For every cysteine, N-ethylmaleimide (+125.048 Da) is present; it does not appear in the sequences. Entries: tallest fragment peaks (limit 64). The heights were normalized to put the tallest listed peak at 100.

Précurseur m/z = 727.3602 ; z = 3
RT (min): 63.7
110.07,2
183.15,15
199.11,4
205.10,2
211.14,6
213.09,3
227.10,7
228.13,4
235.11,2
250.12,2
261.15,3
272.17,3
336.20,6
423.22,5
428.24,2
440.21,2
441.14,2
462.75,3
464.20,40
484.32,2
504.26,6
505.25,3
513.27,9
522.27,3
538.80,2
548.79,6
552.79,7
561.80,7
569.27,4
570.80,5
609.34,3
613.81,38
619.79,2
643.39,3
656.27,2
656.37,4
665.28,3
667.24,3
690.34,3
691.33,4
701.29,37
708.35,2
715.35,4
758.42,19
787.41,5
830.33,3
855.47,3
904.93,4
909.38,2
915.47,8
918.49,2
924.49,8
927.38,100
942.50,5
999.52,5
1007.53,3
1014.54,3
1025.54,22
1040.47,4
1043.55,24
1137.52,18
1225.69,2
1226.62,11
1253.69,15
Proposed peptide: VVHPPIDPSTPIPEPCDGGK [secure]
Modified residues: only the fixed ones | Explained intensity: 73% | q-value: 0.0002 | Observed mass: 2179.059 Da | Order taken from the database: V1-H3, P4-I6, P15-D17, G18-K20
Ion assignments:
110.07 → H immonium
183.15 → internal PI-CO
199.11 → internal TP
211.14 → internal PI
213.09 → internal DP
227.10 → internal PE
261.15 → y3
336.20 → b3
423.22 → internal PPID
428.24 → b8²⁺
441.14 → internal PCD
462.75 → b9-H2O²⁺
464.20 → y8²⁺
513.27 → b10-H2O²⁺
522.27 → b10²⁺
561.80 → b11-H2O²⁺
569.27 → y10²⁺
570.80 → b11²⁺
619.79 → y11²⁺
643.39 → b6
667.24 → internal PEPCD
701.29 → y6
758.42 → b7
830.33 → y7
855.47 → b8
909.38 → y8-H2O
924.49 → b9-H2O
927.38 → y8
942.50 → b9
1025.54 → b10-H2O
1040.47 → y9
1043.55 → b10
1137.52 → y10
1225.69 → a12
1253.69 → b12

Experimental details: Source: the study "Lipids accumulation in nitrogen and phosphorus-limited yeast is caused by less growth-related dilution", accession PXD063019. The study's record names Yarrowia lipolytica and Rhodotorula toruloides. Recorded for this sample: strain: IFO0880; material: cells; method: label-free data-dependent acquisition, Orbitrap Fusion Lumos. The enzyme used for digestion was trypsin. Dissociation method: HCD.